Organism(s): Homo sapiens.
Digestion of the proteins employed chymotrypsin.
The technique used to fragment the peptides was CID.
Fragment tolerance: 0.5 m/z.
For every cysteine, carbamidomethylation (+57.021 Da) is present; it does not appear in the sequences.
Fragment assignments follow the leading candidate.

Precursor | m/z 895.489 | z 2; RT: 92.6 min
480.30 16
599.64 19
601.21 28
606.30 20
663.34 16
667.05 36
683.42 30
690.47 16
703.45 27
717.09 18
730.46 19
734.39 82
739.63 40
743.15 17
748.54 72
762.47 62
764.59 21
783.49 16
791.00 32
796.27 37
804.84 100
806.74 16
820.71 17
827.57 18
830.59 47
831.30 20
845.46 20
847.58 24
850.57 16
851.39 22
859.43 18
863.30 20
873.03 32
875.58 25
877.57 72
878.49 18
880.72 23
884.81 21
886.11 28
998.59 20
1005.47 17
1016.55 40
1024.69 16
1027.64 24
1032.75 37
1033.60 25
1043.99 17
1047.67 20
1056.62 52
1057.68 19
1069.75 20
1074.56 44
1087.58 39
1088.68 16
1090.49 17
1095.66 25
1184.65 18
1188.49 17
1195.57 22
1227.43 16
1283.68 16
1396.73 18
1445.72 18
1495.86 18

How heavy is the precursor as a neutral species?
M = (m/z − 1.00728) × 2 = 1788.963 Da.

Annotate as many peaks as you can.
606.30	b4
703.45	y6
734.39	b5
748.54	b13^2
831.30	b6
998.59	b8-18
1016.55	b8
1056.62	y10
1057.68	y10+i
1087.58	b9
1088.68	b9+i
1184.65	b10 or y11
1283.68	b11
1396.73	b12
1495.86	b13

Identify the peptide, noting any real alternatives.
WYQQKPGQAPVLVIY
Est. probability: 99%

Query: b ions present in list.
b4, b5, b6, b8, b9, b11, b12 and b13.

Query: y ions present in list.
y6 and y10.

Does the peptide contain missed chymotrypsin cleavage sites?
n = 3; after W1, Y2 and L12.